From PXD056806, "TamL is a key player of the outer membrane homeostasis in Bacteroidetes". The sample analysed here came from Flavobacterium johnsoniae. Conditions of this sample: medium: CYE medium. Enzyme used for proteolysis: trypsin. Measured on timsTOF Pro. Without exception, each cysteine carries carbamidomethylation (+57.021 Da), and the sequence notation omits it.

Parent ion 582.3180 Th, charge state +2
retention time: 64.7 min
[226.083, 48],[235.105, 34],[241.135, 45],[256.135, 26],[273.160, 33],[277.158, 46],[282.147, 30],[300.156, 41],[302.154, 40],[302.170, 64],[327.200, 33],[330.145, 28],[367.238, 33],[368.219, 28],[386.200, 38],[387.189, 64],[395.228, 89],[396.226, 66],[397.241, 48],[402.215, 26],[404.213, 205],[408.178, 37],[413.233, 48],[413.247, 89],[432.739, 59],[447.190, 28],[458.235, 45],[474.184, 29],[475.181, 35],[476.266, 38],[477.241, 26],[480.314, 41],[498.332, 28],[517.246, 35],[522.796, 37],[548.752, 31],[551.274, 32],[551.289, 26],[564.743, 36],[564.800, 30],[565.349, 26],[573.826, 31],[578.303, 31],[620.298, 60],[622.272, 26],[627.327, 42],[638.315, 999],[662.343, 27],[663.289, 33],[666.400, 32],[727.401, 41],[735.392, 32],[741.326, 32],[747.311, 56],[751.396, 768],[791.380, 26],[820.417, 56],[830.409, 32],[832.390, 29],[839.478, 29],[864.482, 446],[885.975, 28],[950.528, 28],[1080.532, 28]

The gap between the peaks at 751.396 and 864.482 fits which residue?
Measured gap 113.086 versus residue mass 113.084: a match to leucine or isoleucine (L/I).

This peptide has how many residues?
10 residues in total.

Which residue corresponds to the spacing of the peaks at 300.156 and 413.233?
The match is leucine or isoleucine (L/I): gap 113.077, residue mass 113.084.

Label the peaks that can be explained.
{"y(3)": 404.213, "y(4)": 551.289, "y(5)": 638.315, "y(6)": 751.396, "y(7)": 864.482, "y(7)^2": 432.739, "b(3)": 300.156, "b(4)": 413.233, "y(3)-H2O": 386.200, "y(3)-NH3": 387.189, "y(5)-H2O": 620.298, "b(3)-H2O": 282.147, "b(4)-H2O": 395.228}

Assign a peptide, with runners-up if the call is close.
EGILISFQEK
Match confidence: high, 99%

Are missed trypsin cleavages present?
There are none.

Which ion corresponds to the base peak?
That peak, m/z 638.315, is y(5): the last 5 residues (SFQEK), charge 1+.